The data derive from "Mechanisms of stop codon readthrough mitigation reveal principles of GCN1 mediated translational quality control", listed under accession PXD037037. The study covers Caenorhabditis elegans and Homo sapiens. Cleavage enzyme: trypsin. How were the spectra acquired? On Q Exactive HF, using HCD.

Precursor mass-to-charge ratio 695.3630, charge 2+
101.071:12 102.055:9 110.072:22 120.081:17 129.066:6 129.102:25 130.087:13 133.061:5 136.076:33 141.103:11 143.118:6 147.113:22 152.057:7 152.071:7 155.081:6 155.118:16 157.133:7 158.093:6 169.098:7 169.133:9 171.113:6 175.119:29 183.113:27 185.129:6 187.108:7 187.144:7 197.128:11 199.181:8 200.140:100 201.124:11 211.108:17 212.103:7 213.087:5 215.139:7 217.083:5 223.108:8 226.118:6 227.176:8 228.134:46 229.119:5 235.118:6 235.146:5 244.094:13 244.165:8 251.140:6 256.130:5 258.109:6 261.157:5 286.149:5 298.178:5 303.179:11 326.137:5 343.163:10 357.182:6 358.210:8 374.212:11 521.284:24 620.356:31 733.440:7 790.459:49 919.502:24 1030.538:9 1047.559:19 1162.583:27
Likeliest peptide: NLDQEGIVFAGAR (confidence 0.99)
Modifications: none; Formula: C60H96N18O20; Theoretical neutral mass: 1388.7048 Da; Mass error: +4.8 ppm; Matched intensity: 60%; Bond coverage: 10 of 12; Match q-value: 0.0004; Species: Caenorhabditis elegans
Peaks accounted for:
101.071 12 Imm-Q
102.055 9 Imm-E
110.072 22 ?
120.081 17 Imm-F
129.066 6 AG internal
129.102 25 ?
130.087 13 ?
133.061 5 ?
136.076 33 ?
141.103 11 ?
143.118 6 GI-CO internal
147.113 22 ?
152.057 7 ?
152.071 7 ?
155.081 6 ?
155.118 16 ?
157.133 7 ?
158.093 6 y(1)-NH3
169.098 7 ?
169.133 9 ?
171.113 6 GI internal
175.119 29 y(1)
183.113 27 ?
185.129 6 ?
187.108 7 ?
187.144 7 ?
197.128 11 ?
199.181 8 ?
200.140 100 a(2)
201.124 11 LD-CO internal
211.108 17 b(2)-NH3
212.103 7 ?
213.087 5 ?
215.139 7 ?
217.083 5 ?
223.108 8 ?
226.118 6 ?
227.176 8 ?
228.134 46 b(2)
229.119 5 LD internal
235.118 6 ?
235.146 5 ?
244.094 13 DQ internal
244.165 8 ?
251.140 6 ?
256.130 5 ?
258.109 6 QE internal
261.157 5 ?
286.149 5 y(3)-NH3
298.178 5 ?
303.179 11 y(3)
326.137 5 b(3)-NH3
343.163 10 b(3)
357.182 6 ?
358.210 8 ?
374.212 11 y(4)
521.284 24 y(5)
620.356 31 y(6)
733.440 7 y(7)
790.459 49 y(8)
919.502 24 y(9)
1030.538 9 y(10)-NH3
1047.559 19 y(10)
1162.583 27 y(11)